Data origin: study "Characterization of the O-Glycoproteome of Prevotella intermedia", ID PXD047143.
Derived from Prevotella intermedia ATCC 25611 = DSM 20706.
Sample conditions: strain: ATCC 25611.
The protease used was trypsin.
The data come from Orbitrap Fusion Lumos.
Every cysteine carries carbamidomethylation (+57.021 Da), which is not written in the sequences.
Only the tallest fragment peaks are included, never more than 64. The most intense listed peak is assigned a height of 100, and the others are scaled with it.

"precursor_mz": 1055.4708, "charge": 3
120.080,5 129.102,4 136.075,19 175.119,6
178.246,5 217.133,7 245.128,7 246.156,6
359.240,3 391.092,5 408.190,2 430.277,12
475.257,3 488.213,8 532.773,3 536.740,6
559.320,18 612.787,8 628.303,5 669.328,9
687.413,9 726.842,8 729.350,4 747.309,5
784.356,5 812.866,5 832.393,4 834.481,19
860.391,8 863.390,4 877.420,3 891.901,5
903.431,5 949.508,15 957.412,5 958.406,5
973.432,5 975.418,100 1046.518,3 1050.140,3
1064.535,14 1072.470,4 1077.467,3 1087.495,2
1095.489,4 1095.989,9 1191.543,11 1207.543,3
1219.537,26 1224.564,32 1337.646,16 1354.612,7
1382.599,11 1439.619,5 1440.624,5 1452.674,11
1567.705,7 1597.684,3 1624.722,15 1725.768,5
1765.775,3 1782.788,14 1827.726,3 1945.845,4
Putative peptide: IDRNETMDPFYGTGDDICDDFKEALAR
Estimated confidence: confident
Modifications: only the fixed ones
Formula: C134H202N36O49S2
Mass error: +1.4 ppm
Explained intensity: 93%
Cleavages seen: 22 of 26
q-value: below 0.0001
Organism: Prevotella intermedia
Measured neutral mass: 3163.391 Da
Residues the ladder does not order: I1-E5
Assignments: 120.080 [immonium F], 136.075 [immonium Y], 175.119 [y1+], 217.133 [PF-CO internal], 245.128 [PF internal], 246.156 [y2+], 359.240 [y3+], 391.092 [CDD internal], 408.190 [PFY internal], 430.277 [y4+], 475.257 [y8++], 488.213 [b8++], 532.773 [y9++], 536.740 [b9++], 559.320 [y5+], 612.787 [y10++], 628.303 [b5+], 669.328 [y11++], 687.413 [y6+], 726.842 [y12++], 729.350 [b6+], 784.356 [y13++], 812.866 [y14++], 832.393 [a7+], 834.481 [y7+], 860.391 [b7+], 863.390 [y15++], 891.901 [y16++], 949.508 [y8+], 957.412 [b8-H2O+], 973.432 [y17++], 975.418 [b8+], 1046.518 [y9-H2O+], 1064.535 [y9+], 1072.470 [b9+], 1095.489 [y19++], 1095.989 [y19++ M+1], 1191.543 [a10+], 1207.543 [y10-NH3+], 1219.537 [b10+], 1224.564 [y10+], 1337.646 [y11+], 1354.612 [a11+], 1382.599 [b11+], 1439.619 [b12+], 1440.624 [b12+ M+1], 1452.674 [y12+], 1567.705 [y13+], 1597.684 [b14+], 1624.722 [y14+], 1725.768 [y15+], 1765.775 [y16-NH3+], 1782.788 [y16+], 1945.845 [y17+]